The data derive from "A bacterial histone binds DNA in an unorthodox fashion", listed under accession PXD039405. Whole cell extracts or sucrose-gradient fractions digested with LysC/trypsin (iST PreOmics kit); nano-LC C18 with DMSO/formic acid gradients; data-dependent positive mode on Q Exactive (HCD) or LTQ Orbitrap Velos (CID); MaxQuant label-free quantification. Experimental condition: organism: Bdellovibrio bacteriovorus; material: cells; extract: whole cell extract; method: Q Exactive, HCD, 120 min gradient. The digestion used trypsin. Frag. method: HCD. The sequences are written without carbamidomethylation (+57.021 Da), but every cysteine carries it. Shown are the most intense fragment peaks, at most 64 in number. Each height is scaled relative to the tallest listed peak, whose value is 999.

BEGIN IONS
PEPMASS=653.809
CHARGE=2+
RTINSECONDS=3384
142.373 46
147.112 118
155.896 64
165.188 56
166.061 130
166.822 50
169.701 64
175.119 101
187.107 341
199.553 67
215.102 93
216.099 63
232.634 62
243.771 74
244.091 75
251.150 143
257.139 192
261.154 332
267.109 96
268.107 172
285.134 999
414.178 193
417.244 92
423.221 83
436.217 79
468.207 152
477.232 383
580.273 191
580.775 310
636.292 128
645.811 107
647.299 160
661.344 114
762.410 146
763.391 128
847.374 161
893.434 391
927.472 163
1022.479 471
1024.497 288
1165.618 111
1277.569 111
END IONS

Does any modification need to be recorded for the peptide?
Nope.

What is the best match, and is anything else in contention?
FHEMTALSEGGK, secure

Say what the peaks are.
* 147.11 = y1
* 187.11 = y2-NH3
* 244.09 = internal EGG
* 257.14 = a2
* 261.15 = y3
* 267.11 = internal HE
* 285.13 = b2
* 414.18 = b3
* 477.23 = y5
* 580.27 = y11^2
* 661.34 = y7
* 762.41 = y8
* 893.43 = y9
* 1022.48 = y10